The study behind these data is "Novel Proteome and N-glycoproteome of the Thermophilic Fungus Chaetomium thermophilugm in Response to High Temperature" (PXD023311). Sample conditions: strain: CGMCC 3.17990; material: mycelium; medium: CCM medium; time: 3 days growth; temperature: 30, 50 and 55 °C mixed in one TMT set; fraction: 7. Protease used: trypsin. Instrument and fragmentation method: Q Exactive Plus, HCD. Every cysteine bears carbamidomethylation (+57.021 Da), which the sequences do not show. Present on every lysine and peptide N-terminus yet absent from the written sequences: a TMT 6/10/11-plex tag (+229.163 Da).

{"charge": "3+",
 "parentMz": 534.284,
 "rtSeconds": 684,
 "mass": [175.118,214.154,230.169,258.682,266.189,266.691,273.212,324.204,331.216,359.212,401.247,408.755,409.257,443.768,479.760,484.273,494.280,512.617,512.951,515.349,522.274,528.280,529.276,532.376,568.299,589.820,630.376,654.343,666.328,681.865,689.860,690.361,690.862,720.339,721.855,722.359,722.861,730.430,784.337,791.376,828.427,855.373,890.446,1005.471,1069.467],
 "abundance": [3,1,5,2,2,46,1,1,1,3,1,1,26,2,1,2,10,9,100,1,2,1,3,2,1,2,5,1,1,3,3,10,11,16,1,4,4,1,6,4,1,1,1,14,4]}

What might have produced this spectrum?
{"EYM(ox)DAVDKR": "99%"}

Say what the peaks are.
175.118 y1 +R, 532.376 y2 +K, 266.691 y2²⁺, 324.204 y3²⁺ +D, 409.257 y5²⁺ +AV, 359.212 b1 +E, 522.274 b2 +Y, 784.337 b4 +M(ox)D, 855.373 b5 +A, 1069.467 b7 +VD, 515.349 y2-NH3, 630.376 y3-NH3, 720.339 b4-CH4SO, 791.376 b5-CH4SO, 890.446 b6-CH4SO, 1005.471 b7-CH4SO, 331.216 a1, 494.280 a2, 512.951 prec-CH4SO³⁺, 528.280 prec-H2O³⁺, 230.169 intact tag